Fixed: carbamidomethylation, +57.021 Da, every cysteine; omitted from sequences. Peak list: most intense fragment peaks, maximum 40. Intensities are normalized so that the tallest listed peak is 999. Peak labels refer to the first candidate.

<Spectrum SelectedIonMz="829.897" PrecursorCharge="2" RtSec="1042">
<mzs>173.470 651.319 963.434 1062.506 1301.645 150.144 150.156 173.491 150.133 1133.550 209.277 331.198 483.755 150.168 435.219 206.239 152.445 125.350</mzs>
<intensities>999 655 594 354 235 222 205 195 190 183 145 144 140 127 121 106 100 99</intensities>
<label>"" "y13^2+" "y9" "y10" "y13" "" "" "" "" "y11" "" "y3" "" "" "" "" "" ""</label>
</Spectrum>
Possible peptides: {"EVEPAAVSNSENTPSK": 0.90}
Modifications: none
Intensity explained: 45%
Bond coverage: 5 of 15
Residues the ladder does not order: E1-E3, P4-A5, S8-T13, P14-K16

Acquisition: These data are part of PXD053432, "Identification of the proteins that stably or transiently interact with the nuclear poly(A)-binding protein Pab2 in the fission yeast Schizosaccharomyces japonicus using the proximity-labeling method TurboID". The sample was sourced from Schizosaccharomyces japonicus. The sample: material: vegetative cells; genotype: Pab2-TurboID fusion; treatment: bait: Pab2-TurboID proximity labeling; extract: streptavidin enrichment of biotinylated proteins. The proteins were cleaved with trypsin. The fragmentation method was HCD, and the measurements were made on Orbitrap Fusion.